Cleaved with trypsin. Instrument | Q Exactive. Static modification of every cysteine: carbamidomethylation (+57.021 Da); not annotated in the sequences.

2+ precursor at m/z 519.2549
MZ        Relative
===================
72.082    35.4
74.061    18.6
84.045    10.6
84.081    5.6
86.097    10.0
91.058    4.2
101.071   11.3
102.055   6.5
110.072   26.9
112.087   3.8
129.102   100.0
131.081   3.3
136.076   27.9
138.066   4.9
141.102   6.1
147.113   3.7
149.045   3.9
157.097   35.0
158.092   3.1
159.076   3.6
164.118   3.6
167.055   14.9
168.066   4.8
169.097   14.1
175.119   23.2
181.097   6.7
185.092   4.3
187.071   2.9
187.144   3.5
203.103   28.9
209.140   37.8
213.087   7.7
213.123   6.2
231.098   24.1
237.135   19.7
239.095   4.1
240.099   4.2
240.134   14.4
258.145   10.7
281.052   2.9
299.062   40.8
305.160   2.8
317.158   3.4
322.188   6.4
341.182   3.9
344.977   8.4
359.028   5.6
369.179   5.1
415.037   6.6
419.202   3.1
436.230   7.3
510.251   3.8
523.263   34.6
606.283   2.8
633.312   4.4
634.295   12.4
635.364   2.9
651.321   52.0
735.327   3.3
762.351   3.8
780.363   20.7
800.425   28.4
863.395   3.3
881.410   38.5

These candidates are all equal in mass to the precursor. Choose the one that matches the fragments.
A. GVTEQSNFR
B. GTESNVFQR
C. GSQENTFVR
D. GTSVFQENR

The answer is A, GVTEQSNFR. Matches (b and y ions) = 10 for A, 4 for B, 2 for C and 3 for D.

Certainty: high, 99%
Ion assignments: 129.102 -> a2, 651.321 -> y5, 881.410 -> y7, 72.082 -> imm V, 157.097 -> b2, 523.263 -> y4, 203.103 -> internal-TE-CO, 231.098 -> internal-TE, 175.119 -> y1, 780.363 -> y6, 74.061 -> imm T, 240.134 -> b3-H2O, 634.295 -> y5-NH3, 101.071 -> imm Q, 258.145 -> b3, 84.045 -> imm E-H2O, 213.087 -> internal-TE-H2O, 436.230 -> y3, 102.055 -> imm E, 322.188 -> y2, 369.179 -> b4-H2O, 633.312 -> y5-H2O, 112.087 -> imm R-NH3, 762.351 -> y6-H2O, 510.251 -> p-H2O(2+), 317.158 -> y5-H2O(2+), 863.395 -> b8, 419.202 -> y3-NH3, 158.092 -> y1-NH3, 305.160 -> y2-NH3